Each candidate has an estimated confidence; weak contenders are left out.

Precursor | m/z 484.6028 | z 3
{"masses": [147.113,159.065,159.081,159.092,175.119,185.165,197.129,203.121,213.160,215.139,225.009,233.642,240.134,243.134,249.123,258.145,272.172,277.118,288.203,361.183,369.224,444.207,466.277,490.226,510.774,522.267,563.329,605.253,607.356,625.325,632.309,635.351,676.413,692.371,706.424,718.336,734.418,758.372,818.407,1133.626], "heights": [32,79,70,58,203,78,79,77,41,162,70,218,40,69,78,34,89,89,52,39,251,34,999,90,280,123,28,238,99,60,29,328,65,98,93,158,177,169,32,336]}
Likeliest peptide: ELFEKEPLPPPR
Posterior probability: 99%
Modified residues: none
Elemental formula: C68H106N16O19
Intensity explained: 46%
Backbone bonds with an ion: 6 of 11
Neutral mass: 1450.787 Da
Marked peaks:
m/z 175.12: y_1 +R
m/z 272.17: y_2 +P
m/z 369.22: y_3 +P
m/z 466.28: y_4 +P
m/z 233.64: y_4^2+
m/z 676.41: y_6 +PL
m/z 243.13: b_2 +EL
m/z 758.37: b_6-H2O
m/z 215.14: a_2
m/z 240.13: int EK-H2O
m/z 249.12: int FE-CO
m/z 258.15: int EK
m/z 277.12: int FE

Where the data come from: Origin (species): Mus musculus. The sample: material: RNA pull-down eluate from differentiated neuronal cell lysate; extract: desthiobiotinylated RNA affinity purification. Enzyme used for proteolysis: trypsin. MS instrument: Q Exactive HF. Processing: isotope clusters collapsed and converted to charge 1; other peaks left as measured.